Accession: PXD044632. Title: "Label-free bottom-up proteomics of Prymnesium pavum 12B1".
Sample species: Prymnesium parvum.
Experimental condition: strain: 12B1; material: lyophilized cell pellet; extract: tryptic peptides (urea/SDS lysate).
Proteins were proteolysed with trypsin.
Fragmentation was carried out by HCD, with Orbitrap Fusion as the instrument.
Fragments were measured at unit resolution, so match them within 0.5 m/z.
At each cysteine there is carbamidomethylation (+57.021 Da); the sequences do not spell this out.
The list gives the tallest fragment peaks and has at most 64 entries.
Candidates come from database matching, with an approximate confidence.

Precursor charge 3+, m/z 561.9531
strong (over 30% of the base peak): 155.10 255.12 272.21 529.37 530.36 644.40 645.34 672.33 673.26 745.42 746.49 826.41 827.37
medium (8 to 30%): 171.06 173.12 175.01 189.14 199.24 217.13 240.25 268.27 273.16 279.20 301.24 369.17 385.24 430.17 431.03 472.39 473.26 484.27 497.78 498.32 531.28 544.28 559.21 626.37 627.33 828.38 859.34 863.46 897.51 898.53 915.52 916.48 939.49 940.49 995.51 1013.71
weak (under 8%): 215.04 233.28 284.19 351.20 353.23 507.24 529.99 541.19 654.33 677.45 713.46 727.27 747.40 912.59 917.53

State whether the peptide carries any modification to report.
No, there is none to report.

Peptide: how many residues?
The peptide is 16 residues long.

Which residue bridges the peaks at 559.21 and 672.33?
Spacing 113.12 -> leucine or isoleucine (L/I), residue mass 113.08.

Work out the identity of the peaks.
175.01 [y1 +R], 272.21 [y2 +P], 385.24 [y3 +I], 472.39 [y4 +S], 529.37 [y5 +G], 644.40 [y6 +D], 745.42 [y7 +T], 915.52 [y9 +GL], 301.24 [b3 +KGD], 559.21 [b5 +EE], 672.33 [b6 +I], 826.41 [b8 +PG], 939.49 [b9 +L], 626.37 [y6-H2O], 627.33 [y6-NH3], 897.51 [y9-H2O], 995.51 [y10-NH3], 497.78 [y10-H2O^2+], 284.19 [b3-NH3], 541.19 [b5-H2O], 654.33 [b6-H2O], 430.17 [b4 or y8^2+], 898.53 [y9-H2O isotope]

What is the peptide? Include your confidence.
KGDEEIPGLTDGSIPR
Probability: 0.99

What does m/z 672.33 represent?
Identity of m/z 672.33: b6 - the first 6 residues (KGDEEI), charge 1+.